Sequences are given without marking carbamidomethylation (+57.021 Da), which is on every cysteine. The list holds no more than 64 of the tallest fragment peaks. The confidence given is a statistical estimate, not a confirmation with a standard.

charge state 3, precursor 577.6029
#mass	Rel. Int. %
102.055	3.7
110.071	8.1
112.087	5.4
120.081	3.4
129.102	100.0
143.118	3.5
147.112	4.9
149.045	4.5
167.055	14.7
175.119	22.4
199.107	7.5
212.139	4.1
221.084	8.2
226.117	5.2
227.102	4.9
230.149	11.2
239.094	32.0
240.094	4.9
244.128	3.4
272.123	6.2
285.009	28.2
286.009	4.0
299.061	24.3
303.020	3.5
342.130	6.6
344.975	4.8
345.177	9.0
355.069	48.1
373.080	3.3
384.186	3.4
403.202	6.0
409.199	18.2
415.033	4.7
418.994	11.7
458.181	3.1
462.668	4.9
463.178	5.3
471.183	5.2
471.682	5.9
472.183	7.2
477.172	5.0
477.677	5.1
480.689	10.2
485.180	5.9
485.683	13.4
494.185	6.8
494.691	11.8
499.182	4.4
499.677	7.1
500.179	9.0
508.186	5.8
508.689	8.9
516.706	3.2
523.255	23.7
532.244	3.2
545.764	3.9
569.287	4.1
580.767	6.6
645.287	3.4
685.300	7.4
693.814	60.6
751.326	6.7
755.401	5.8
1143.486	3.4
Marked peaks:
mz,ion
102.055,Imm-E
112.087,Imm-R-NH3
175.119,y1
212.139,b2-H2O
230.149,b2
342.130,internal-DPE
345.177,b3
403.202,y4
409.199,y7²⁺
523.255,y9²⁺
532.244,y5
580.767,y10²⁺
645.287,y11²⁺
685.300,y12-NH3²⁺
693.814,y12²⁺
751.326,y13²⁺
1143.486,y10-NH3
Proposed sequence: TKDPEDLDREEGNGR (prob. 99%)
Modifications: none
Calculated monoisotopic mass: 1729.7867 Da
Explained intensity: 29%
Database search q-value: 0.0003
Protein's organism: Mus musculus
Observed mass: 1729.787 Da

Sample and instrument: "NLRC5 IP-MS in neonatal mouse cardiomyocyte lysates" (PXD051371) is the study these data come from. In terms of species, the sample is from Mus musculus. Proteolysis: trypsin. Measured on Q Exactive HF (HCD).